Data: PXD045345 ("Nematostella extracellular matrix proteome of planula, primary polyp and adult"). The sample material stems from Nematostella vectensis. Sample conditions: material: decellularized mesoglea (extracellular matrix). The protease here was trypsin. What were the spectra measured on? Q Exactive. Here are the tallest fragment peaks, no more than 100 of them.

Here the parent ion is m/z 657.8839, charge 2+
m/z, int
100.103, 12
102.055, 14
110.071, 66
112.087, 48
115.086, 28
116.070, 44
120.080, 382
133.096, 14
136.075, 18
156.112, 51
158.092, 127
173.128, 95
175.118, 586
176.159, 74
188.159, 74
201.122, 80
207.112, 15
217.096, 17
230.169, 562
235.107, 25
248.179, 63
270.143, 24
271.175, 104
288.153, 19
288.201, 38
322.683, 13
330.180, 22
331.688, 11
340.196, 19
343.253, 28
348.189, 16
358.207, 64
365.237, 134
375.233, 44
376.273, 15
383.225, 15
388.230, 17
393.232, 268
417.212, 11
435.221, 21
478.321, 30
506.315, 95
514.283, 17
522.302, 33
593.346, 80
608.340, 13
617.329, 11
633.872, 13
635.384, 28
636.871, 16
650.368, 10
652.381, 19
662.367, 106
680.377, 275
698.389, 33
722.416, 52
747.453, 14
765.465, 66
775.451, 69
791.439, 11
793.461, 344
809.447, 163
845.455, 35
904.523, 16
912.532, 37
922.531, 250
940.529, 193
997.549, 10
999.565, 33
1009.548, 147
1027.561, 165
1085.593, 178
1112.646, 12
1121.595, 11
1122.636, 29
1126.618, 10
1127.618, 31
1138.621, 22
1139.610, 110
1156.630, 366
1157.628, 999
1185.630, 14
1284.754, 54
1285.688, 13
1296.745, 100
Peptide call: (tmt)-YLSSLFSLR (confident)
Modifications: a TMT 6/10/11-plex tag on the N-terminus; Chemical formula: C59[13C]4H100N13[15N]O16; Calculated mass: 1313.7546 Da; Error: -1.0 ppm; Neutral mass: 1313.753 Da; Order not shown by the fragments: none
Fragment assignments: 112.087 (imm R-NH3) | 120.080 (imm F) | 136.075 (imm Y) | 158.092 (y1-NH3) | 173.128 (internal LS-CO) | 175.118 (y1) | 201.122 (internal LS) | 207.112 (internal FS-CO) | 217.096 (internal FS-H2O) | 230.169 (cleaved tag) | 235.107 (internal FS) | 270.143 (internal LSS-H2O) | 271.175 (y2-NH3) | 288.153 (internal LSS) | 288.201 (y2) | 330.180 (internal SLF-H2O) | 348.189 (internal SLF) | 358.207 (y3-NH3) | 365.237 (a1) | 375.233 (y3) | 393.232 (b1) | 435.221 (internal SSLF) | 478.321 (a2) | 506.315 (b2) | 522.302 (y4) | 593.346 (b3) | 635.384 (y5) | 652.381 (a4) | 662.367 (b4-H2O) | 680.377 (b4) | 722.416 (y6) | 765.465 (a5) | 775.451 (b5-H2O) | 791.439 (y7-H2O) | 793.461 (b5) | 809.447 (y7) | 904.523 (y8-H2O) | 912.532 (a6) | 922.531 (y8) | 940.529 (b6) | 999.565 (a7) | 1009.548 (b7-H2O) | 1027.561 (b7) | 1122.636 (b8-H2O)